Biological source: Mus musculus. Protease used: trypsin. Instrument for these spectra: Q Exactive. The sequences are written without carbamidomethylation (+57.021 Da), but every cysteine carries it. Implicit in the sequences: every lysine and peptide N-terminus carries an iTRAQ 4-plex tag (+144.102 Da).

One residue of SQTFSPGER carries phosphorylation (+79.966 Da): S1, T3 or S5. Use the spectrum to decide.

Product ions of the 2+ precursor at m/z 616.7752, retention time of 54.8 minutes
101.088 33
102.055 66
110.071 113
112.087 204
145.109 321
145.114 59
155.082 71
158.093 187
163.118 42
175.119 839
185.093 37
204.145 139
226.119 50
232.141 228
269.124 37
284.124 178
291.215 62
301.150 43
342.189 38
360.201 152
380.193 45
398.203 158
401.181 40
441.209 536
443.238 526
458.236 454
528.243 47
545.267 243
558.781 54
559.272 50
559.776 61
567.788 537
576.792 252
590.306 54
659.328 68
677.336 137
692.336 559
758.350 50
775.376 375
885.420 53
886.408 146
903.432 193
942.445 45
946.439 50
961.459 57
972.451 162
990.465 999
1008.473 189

The modification must be on T3, not on S1, to fit b1 at 232.141 and b2 at 360.201. Ion evidence (y5 at 545.267 and y6 at 692.336) fits T3, not S5. Result: site T3, SQT[+79.9663]FSPGER.

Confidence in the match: 99%
Fragment assignments: 102.055 -> immonium E | 112.087 -> immonium R-17 | 145.109 -> tag ion | 155.082 -> internal PG | 158.093 -> y1-17 | 175.119 -> y1 | 185.093 -> internal SP | 204.145 -> a1 | 232.141 -> b1 | 284.124 -> internal PGE | 342.189 -> b2-18 | 360.201 -> b2 | 441.209 -> y4-17 | 443.238 -> b3-98 | 458.236 -> y4 | 528.243 -> y5-17 | 545.267 -> y5 | 567.788 -> precursor-98^2 | 590.306 -> b4-98 | 677.336 -> b5-98 | 692.336 -> y6 | 775.376 -> y7-98 | 903.432 -> y8-98